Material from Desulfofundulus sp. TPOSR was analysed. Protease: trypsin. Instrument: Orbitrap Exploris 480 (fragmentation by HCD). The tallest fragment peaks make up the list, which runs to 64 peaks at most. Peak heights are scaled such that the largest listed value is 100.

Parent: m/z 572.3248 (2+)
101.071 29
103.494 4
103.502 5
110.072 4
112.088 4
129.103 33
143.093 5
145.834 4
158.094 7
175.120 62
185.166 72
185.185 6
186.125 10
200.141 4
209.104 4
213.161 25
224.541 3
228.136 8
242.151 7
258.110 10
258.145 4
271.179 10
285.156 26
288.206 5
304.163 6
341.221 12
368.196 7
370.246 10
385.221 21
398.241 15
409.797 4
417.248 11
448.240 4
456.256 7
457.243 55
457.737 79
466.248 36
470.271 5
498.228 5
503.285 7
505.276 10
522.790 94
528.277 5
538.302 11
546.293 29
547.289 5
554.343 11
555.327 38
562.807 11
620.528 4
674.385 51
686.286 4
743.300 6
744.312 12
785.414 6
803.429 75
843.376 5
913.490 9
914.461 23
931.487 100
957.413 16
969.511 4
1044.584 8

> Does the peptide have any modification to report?
Modifications to report: none.

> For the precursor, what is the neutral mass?
1142.635 Da, which is the difference m/z − 1.00728 multiplied by 2.

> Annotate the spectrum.
y1 +R 175.120, y2 +E 304.163, y3 +I 417.248, y4 +E 546.293, y5 +K 674.385, y6 +E 803.429, y7 +Q 931.487, y7^2+ 466.248, y8 +L 1044.584, y8^2+ 522.790, b2 +VL 213.161, b3 +Q 341.221, y1-17 158.094, y4-18 528.277, y6-18 785.414, y7-17 914.461, y7-18^2+ 457.243, y7-17^2+ 457.737, a2 185.166, int. LQ 242.151, int. QE 258.110, int. EK 258.145, imm(Q) 101.071, imm(R-17) 112.088

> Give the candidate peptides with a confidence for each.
{"VLQEKEIER": "99%"}

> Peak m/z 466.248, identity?
m/z 466.248 represents y7^2+, namely the last 7 residues (QEKEIER), charge 2+.

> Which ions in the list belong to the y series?
y1, y2, y3, y4, y5, y6, y7 and y8.

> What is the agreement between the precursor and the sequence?
The calculated m/z equals 572.3220; accordingly, the error equals +4.8 ppm.

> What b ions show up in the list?
b2 and b3.